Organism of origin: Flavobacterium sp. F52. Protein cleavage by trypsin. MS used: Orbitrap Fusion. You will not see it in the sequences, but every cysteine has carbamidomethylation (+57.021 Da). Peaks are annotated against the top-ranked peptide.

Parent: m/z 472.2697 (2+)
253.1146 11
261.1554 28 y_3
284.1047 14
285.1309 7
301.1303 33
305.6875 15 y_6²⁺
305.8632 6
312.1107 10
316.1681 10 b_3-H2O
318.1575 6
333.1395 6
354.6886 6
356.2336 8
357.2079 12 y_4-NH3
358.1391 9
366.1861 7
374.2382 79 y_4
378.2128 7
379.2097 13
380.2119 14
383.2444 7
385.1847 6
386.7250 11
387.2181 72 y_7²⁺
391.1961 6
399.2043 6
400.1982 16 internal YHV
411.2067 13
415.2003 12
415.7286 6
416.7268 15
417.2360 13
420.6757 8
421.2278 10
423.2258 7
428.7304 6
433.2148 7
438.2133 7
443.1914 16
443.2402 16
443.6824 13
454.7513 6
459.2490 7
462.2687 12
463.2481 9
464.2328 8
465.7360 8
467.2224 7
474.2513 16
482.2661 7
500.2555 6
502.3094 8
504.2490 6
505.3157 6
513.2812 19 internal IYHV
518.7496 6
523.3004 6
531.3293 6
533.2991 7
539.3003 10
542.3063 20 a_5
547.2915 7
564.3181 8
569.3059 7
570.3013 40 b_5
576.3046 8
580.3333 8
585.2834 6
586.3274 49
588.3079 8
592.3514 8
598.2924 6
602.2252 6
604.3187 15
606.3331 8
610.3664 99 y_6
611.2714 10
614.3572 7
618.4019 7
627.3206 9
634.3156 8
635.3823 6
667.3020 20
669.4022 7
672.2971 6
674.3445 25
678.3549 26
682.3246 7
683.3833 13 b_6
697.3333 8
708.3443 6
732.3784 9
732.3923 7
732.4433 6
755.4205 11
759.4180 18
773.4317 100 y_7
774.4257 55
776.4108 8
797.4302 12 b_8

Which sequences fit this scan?
GIYHVLGGK
How sure: 90%

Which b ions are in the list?
b5, b6 and b8.